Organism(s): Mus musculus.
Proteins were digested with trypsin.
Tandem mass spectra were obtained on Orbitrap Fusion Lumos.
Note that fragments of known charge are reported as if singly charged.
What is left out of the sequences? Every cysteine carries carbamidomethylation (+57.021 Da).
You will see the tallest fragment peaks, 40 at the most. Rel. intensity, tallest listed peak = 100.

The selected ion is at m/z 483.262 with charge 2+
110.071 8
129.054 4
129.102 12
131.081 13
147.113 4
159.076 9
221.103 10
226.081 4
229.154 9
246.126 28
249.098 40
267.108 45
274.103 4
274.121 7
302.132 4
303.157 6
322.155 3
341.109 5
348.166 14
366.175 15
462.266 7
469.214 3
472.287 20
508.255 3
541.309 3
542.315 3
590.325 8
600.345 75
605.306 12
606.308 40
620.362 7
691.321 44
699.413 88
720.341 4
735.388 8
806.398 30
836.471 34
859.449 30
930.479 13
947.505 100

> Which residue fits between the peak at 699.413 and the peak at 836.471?
The spacing of 137.058 matches histidine (H), whose residue mass is 137.059.

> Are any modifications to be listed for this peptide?
No modification to report.

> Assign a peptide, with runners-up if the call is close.
* EHVQSRPL (0.99)

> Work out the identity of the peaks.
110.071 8 immonium H
129.054 4 ?
129.102 12 ?
131.081 13 ?
147.113 4 ?
159.076 9 ?
221.103 10 ?
226.081 4 ?
229.154 9 y2
246.126 28 ?
249.098 40 b2-H2O
267.108 45 b2
274.103 4 ?
274.121 7 ?
302.132 4 ?
303.157 6 ?
322.155 3 ?
341.109 5 ?
348.166 14 b3-H2O
366.175 15 b3
462.266 7 ?
469.214 3 ?
472.287 20 y4
508.255 3 ?
541.309 3 ?
542.315 3 ?
590.325 8 ?
600.345 75 y5
605.306 12 ?
606.308 40 ?
620.362 7 ?
691.321 44 ?
699.413 88 y6
720.341 4 b6-NH3
735.388 8 ?
806.398 30 ?
836.471 34 y7
859.449 30 ?
930.479 13 ?
947.505 100 ?